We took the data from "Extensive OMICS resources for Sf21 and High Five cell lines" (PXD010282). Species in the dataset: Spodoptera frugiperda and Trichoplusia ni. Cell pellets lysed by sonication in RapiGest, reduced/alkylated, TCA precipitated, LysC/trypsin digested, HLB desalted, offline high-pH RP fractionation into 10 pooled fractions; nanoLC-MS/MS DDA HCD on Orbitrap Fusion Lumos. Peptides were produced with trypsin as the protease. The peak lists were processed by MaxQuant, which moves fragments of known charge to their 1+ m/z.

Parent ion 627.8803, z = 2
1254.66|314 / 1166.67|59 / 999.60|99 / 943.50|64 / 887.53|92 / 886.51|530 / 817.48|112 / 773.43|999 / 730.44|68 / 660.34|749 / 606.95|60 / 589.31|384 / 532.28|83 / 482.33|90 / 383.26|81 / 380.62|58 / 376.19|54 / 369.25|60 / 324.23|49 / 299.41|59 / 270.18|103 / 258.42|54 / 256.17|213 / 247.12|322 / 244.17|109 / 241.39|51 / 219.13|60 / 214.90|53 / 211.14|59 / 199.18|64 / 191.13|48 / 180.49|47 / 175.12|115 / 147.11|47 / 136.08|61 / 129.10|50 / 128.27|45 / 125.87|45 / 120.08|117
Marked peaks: 175.12 is y1, 532.28 is y5, 589.31 is y6, 660.34 is y7, 773.43 is y8, 886.51 is y9, 999.60 is y10, 256.17 is b3, 369.25 is b4, 482.33 is b5, 129.10 is a2, 270.18 is int. GVL, 383.26 is int. GVLL
Candidate: VGVLLLAGGQATR (0.99)
PTMs: none | Formula: C55H99N17O16 | Precursor mass error: +0.4 ppm | Matched intensity: 62% | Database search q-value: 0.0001 | Measured neutral mass: 1253.746 Da | Order not fixed by the main ion series: V1-V3, G9-T12